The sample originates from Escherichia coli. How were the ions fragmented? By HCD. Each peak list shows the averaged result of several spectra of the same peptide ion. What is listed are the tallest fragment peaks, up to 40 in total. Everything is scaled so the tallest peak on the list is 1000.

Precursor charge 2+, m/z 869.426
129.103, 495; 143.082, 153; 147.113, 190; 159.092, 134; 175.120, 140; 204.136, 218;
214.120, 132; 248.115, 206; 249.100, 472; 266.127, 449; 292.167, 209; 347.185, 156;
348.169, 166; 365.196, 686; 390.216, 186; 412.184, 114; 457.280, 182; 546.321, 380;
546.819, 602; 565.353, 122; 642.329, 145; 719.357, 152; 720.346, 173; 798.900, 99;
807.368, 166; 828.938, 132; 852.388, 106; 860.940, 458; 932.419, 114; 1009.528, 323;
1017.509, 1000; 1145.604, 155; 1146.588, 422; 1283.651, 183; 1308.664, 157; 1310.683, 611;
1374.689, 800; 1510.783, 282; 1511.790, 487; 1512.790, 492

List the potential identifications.
AAASEYKPLSNSEWGK, probability 99%

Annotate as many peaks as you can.
y1-H2O	129.103
b2	143.082
y1	147.113
immonium W	159.092
y2	204.136
b3	214.120
y3	390.216
b5-H2O	412.184
y12 2+	719.357
y7	807.368
y9	1017.509
y10	1145.604
y11	1308.664

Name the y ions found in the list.
y1, y2, y3, y7, y9, y10, y11 and y12.

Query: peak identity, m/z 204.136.
The peak at m/z 204.136 comes from y2, that is, the last 2 residues (GK), charge 1+.

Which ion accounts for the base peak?
The annotation at m/z 1017.509 is y9, which stands for the last 9 residues (PLSNSEWGK), charge 1+.